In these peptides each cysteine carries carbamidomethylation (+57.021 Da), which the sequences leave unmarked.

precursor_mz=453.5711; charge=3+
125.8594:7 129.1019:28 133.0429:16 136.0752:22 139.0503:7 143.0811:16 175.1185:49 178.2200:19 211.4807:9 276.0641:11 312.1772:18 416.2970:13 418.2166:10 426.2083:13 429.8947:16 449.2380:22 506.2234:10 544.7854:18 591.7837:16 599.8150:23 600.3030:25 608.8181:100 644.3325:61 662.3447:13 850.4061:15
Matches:
#1 AAQEREEELKR (confidence 0.99)
Monoisotopic mass: 1357.6950 Da | Mass error: -2.6 ppm | Explained intensity: 58% | Cleavages seen: 5 of 10 | From protein: PALM2-AKAP2 fusion protein (PALM2AKAP2, Q9Y2D5) | Position in protein: 959-969 | Neutral mass: 1357.691 Da | Residues the ladder does not order: E4-E8, L9-K10
Fragment annotation:
m/z 175.1185: y1
m/z 416.2970: y3
m/z 544.7854: y8^2
m/z 608.8181: y9^2
m/z 644.3325: y10^2
m/z 429.8947: y10^3
m/z 143.0811: b2
m/z 599.8150: y9-H2O^2
m/z 600.3030: y9-NH3^2

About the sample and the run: The origin of the sample is Homo sapiens. Proteins were digested with trypsin. The instrument was Orbitrap Fusion Lumos.